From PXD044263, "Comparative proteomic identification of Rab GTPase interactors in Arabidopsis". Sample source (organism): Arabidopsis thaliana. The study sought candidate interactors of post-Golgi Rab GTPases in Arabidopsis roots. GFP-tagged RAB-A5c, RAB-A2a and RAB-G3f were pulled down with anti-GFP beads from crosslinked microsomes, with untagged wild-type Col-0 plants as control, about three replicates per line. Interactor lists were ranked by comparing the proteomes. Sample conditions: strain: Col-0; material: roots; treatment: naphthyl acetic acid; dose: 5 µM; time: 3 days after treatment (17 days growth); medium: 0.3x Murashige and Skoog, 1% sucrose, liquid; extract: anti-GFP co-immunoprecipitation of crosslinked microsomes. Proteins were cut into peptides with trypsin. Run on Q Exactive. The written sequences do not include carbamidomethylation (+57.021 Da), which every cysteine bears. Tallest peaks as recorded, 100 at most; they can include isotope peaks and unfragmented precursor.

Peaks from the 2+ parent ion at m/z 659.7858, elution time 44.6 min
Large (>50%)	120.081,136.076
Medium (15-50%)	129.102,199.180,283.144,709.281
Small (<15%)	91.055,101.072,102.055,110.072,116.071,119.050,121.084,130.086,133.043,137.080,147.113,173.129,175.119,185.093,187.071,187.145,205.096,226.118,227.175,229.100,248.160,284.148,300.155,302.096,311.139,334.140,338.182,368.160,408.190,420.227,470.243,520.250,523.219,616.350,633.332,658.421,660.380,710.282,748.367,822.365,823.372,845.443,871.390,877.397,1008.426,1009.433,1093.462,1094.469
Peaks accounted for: 147.113 [y1]; 248.160 [y2]; 408.190 [y3]; 523.219 [y4]; 709.281 [y6]; 822.365 [y7]; 1008.426 [y9]; 311.139 [b2]; 368.160 [b3]; 129.102 [y1-H2O]; 130.086 [y1-NH3]; 283.144 [a2]; 187.071 [int. GE]; 205.096 [int. FG]; 300.155 [int. GEI]; 302.096 [int. GED]; 334.140 [int. FGE]; 102.055 [imm E]; 120.081 [imm F]; 133.043 [imm C(cam)]; 136.076 [imm Y]; 121.084 [imm F 13C]; 137.080 [imm Y 13C]; 284.148 [a2 13C]; 710.282 [y6 13C]; 823.372 [y7 13C]; 1009.433 [y9 13C]
Candidate: YFGEIGEDCTK
P(correct): 0.99
Calculated mass: 1317.5547 Da | Explained intensity: 74% | Order taken from the database: Y1-F2, G6-E7